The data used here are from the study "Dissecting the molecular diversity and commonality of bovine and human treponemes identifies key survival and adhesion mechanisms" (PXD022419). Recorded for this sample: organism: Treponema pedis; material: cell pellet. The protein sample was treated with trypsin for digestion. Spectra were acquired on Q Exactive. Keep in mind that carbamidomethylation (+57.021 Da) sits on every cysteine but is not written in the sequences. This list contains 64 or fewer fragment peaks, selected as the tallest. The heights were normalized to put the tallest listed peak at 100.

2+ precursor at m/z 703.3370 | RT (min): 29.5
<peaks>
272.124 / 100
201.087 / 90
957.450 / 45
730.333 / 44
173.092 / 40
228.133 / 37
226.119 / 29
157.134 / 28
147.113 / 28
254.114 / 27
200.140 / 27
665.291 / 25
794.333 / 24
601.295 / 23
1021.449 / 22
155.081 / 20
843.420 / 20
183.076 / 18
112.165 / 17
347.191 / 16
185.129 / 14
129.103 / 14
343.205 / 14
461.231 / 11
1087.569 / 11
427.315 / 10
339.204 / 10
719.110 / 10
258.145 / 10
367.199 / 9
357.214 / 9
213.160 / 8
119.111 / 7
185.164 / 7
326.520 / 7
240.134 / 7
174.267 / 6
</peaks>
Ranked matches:
- EAAINIEGM(+15.99)NAEK: 0.99
Calculated mass: 1404.6555 Da | Precursor error: +2.8 ppm | Neutral mass: 1404.659 Da
Identified fragments:
ion	m/z
y1-18	129.103
y1	147.113
int(AI-28)	157.134
a2	173.092
b2-18	183.076
int(AI)	185.129
int(IN-28)	200.140
b2	201.087
int(IN)	228.133
b3-18	254.114
y2-18	258.145
b3	272.124
y3	347.191
b4-18	367.199
y4	461.231
y6-64	601.295
y6	665.291
y7-64	730.333
y7	794.333
y8-64	843.420
y9	1021.449